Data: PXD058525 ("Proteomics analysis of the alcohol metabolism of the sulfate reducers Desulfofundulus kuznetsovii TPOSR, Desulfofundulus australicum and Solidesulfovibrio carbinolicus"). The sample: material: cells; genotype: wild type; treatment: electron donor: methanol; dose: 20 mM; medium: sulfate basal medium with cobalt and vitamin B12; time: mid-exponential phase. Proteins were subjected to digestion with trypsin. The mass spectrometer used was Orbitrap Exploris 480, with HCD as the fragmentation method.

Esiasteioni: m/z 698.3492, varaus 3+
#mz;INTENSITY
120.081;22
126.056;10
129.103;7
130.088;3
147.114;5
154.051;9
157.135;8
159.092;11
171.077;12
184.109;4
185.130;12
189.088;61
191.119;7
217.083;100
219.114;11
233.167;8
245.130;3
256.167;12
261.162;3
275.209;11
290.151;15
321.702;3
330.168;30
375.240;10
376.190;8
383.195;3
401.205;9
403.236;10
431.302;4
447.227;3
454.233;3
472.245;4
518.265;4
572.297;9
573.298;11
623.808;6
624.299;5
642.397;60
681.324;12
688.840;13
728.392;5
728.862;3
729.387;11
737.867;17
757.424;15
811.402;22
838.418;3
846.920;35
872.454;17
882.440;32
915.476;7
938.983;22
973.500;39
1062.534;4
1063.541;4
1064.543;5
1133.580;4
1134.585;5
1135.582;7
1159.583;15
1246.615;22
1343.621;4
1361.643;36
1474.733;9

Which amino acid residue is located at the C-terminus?
Lysine, symbol K.

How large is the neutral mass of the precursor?
2092.026 Da = 3 × (m/z − 1.00728).

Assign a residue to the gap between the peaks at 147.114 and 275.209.
The residue matching the gap of 128.095 is lysine (K), residue mass 128.095.

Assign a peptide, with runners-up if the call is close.
SELAAFIDSWTDDPNGVKK (near certain, 99%)

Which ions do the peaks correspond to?
147.11 (y1); 275.21 (y2); 431.30 (y4); 642.40 (y6); 321.70 (y6^2); 757.42 (y7); 872.45 (y8); 973.50 (y9); 1159.58 (y10); 1246.62 (y11); 623.81 (y11^2); 1361.64 (y12); 681.32 (y12^2); 1474.73 (y13); 737.87 (y13^2); 811.40 (y14^2); 846.92 (y15^2); 882.44 (y16^2); 938.98 (y17^2); 217.08 (b2); 330.17 (b3); 401.21 (b4); 472.25 (b5); 129.10 (y1-H2O); 130.09 (y1-NH3); 1343.62 (y12-H2O); 728.86 (y13-H2O^2); 383.20 (b4-H2O); 454.23 (b5-H2O); 189.09 (a2); 157.14 (LA-CO internal); 185.13 (LA internal); 191.12 (AF-CO internal); 219.11 (AF internal); 233.17 (FI-CO internal); 256.17 (LAA internal); 261.16 (FI internal); 290.15 (AAF internal); 376.19 (FID internal); 403.24 (LAAF internal); 447.23 (AFID internal); 120.08 (imm. F); 159.09 (imm. W)

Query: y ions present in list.
y1, y2, y4, y6, y7, y8, y9, y10, y11, y12, y13, y14, y15, y16 and y17.

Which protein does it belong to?
Uncharacterized protein (C3Y92_04685, A0A4P6HJ28, Solidesulfovibrio carbinolicus), residues 2 to 20.